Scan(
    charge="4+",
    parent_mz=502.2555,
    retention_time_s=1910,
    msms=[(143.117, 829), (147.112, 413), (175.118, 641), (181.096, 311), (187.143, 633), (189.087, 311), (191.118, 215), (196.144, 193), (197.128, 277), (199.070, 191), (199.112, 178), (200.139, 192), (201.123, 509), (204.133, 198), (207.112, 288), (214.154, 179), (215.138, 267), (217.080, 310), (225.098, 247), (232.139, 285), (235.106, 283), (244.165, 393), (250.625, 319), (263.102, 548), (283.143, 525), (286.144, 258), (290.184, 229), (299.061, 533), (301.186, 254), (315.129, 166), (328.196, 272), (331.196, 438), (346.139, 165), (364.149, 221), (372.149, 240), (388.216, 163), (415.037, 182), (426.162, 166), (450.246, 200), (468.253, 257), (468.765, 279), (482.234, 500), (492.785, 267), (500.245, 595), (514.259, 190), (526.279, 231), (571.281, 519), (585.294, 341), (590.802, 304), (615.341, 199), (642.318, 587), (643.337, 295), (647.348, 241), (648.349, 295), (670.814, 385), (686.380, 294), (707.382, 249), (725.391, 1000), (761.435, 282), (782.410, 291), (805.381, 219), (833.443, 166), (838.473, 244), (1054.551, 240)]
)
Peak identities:
147.112: y1+
200.139: b2+
244.165: y2+
250.625: b4++
286.144: b5++
315.129: int. D[Carbamidomethyl]AA
328.196: b3+
331.196: y3+
346.139: int. FDT-H2O
364.149: int. FDT
372.149: int. AQD[Carbamidomethyl]
426.162: int. YFD
450.246: y4-H2O+
468.253: y4+
482.234: b4-H2O+
500.245: b4+
571.281: b5+
642.318: b6+
707.382: y7-H2O+
725.391: y7+
805.381: b7+
838.473: y8+
1054.551: y10+
Peptide: KAQD[Carbamidomethyl]AAYFDTLGTVHSPK
Probability: 55%
Runners-up: [Carbamidomethyl]-KAQDAAYFDTLGTVHSPK, probability 30%
The doubt is over which residue is modified.

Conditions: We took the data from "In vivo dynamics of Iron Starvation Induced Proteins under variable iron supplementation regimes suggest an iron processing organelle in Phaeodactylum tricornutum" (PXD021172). The sample was prepared from Phaeodactylum tricornutum. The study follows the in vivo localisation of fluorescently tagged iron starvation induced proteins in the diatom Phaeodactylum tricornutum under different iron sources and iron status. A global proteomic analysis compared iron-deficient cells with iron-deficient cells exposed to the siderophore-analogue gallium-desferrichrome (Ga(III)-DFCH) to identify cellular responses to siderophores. Sample conditions: material: cells. The sample was digested using trypsin. The instrument was Q Exactive Plus.